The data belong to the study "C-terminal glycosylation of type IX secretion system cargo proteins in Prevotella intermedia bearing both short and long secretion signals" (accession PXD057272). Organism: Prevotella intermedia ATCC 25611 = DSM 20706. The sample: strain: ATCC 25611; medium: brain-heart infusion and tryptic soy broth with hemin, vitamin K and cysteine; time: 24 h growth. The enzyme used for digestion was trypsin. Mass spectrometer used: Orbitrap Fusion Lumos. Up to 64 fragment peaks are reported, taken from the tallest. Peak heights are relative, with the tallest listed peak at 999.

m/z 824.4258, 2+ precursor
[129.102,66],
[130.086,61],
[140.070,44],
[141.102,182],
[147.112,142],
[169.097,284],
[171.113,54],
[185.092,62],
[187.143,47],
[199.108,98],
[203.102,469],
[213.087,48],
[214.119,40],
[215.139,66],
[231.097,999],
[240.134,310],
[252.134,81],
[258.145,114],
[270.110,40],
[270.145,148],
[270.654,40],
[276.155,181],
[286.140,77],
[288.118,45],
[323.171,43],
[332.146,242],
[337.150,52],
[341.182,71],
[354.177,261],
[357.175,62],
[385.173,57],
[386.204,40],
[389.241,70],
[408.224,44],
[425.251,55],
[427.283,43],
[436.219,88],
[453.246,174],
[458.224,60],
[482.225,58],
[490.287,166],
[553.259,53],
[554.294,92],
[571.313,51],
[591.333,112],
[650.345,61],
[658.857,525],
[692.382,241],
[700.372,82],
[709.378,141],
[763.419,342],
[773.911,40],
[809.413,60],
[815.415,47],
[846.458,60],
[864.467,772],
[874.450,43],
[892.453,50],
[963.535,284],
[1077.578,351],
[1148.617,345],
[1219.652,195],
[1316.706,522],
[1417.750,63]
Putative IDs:
1. TETPAANVTATTTIEK [99%]
Modifications: none
Chemical formula: C69H118N18O28
Mass error: +0.5 ppm
Bonds covered: 14 of 15
Annotation: 147.112 is y1, 276.155 is y2, 389.241 is y3, 490.287 is y4, 591.333 is y5, 692.382 is y6, 763.419 is y7, 864.467 is y8, 963.535 is y9, 1077.578 is y10, 1148.617 is y11, 1219.652 is y12, 1316.706 is y13, 658.857 is y13^2+, 1417.750 is y14, 709.378 is y14^2+, 231.097 is b2, 332.146 is b3, 129.102 is y1-H2O, 130.086 is y1-NH3, 258.145 is y2-H2O, 846.458 is y8-H2O, 650.345 is y13-NH3^2+, 700.372 is y14-H2O^2+, 213.087 is b2-H2O, 482.225 is b5-H2O, 553.259 is b6-H2O, 203.102 is a2, 815.415 is precursor-H2O^2+, 141.102 is int(PA-CO), 169.097 is int(PA), 171.113 is int(TP-CO), 187.143 is int(TI-CO), 199.108 is int(TP), 214.119 is int(NV), 215.139 is int(TI), 240.134 is int(PAA), 252.134 is int(TPA-H2O), 270.145 is int(TPA), 341.182 is int(TPAA), 354.177 is int(PAAN), 386.204 is int(ANVT), 453.246 is int(PAANV), 554.294 is int(PAANVT)